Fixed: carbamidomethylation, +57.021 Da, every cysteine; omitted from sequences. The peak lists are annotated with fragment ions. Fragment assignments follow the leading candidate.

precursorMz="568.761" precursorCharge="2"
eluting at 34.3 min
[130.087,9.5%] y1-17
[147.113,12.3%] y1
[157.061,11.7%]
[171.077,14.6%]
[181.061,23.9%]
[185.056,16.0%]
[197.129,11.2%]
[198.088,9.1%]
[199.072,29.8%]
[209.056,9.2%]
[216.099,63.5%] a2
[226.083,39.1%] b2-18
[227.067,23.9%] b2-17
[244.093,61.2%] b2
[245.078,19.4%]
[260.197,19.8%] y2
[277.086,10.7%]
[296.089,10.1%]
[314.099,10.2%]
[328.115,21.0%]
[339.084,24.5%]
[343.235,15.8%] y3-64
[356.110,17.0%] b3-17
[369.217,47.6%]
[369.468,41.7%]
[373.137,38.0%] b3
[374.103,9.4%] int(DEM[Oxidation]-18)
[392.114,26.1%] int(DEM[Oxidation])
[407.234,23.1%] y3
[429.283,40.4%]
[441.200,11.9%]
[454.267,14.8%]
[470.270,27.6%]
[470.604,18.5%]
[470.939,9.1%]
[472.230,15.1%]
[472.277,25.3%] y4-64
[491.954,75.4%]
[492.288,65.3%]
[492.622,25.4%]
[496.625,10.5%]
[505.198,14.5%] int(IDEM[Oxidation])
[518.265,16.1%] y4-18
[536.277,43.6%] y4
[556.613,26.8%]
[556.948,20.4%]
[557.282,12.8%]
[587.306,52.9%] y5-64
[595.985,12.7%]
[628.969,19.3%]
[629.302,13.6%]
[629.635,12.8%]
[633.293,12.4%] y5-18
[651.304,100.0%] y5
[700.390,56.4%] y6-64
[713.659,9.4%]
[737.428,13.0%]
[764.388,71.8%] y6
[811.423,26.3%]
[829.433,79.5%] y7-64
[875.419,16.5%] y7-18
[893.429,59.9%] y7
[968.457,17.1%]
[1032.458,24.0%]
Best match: NEEIDEM[Oxidation]IK (0.99)
Monoisotopic mass: 1135.5067 Da
Backbone bonds with an ion: 7 of 8
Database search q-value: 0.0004
Source protein: Myosin regulatory light chain 2, ventricular/cardiac muscle isoform (Myl2, P51667)
Protein's organism: Mus musculus
Neutral mass: 1135.507 Da

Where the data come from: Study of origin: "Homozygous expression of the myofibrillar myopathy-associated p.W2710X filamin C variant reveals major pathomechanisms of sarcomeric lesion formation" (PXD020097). Species sampled: Mus musculus. The sample: material: soleus muscle fiber sarcoplasm, laser-microdissected; extract: tryptic digest. Cleaved with trypsin. Mass spectrometer used: Q Exactive.